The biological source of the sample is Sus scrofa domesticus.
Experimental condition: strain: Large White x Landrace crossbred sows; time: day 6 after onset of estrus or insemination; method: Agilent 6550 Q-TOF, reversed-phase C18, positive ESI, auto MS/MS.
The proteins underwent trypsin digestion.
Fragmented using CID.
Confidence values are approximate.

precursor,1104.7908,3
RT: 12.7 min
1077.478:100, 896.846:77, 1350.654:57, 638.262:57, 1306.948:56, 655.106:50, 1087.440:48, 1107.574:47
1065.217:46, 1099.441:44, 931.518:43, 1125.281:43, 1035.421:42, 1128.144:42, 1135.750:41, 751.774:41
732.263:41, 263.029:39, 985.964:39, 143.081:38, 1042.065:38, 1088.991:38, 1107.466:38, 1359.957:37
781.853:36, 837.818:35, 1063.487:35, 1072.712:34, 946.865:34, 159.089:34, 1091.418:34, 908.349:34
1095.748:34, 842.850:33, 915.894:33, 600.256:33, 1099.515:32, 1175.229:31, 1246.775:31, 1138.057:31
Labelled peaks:
  1077.478 y10
  732.263 b6
  638.262 b11(2+)
  896.846 b15(2+)
  751.774 b13-17(2+)
First choice: DEGC(cam)RNPGFQNDEIC(cam)VESQNTSGNDNSLR, low